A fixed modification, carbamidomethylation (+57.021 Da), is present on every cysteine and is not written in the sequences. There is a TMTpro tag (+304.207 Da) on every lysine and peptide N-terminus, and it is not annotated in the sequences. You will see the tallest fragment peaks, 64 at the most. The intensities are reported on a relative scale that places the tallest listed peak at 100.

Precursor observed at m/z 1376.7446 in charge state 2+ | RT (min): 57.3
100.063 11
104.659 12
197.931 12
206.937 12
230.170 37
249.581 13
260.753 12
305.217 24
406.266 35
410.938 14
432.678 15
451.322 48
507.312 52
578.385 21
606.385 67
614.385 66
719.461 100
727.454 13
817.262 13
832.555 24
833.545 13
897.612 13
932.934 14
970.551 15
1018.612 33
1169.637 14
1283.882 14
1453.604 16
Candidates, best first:
1) TTVLLADMNDFGTVNEIYK: high
Monoisotopic mass: 2751.4650 Da
Error: +3.5 ppm
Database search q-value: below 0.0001
Assignments: [(719.461, "b4+"), (606.385, "b3+"), (614.385, "y2+"), (507.312, "b2+"), (451.322, "y1+"), (406.266, "b1+"), (1018.612, "b7+"), (305.217, "intact tag"), (832.555, "b5+"), (578.385, "a3+"), (970.551, "y5+"), (727.454, "y3+")]

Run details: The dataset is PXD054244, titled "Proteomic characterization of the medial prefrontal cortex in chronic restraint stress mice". Organism: Mus musculus. Recorded for this sample: material: medial prefrontal cortex. Proteolysis: trypsin. Instrument: Orbitrap Fusion Lumos.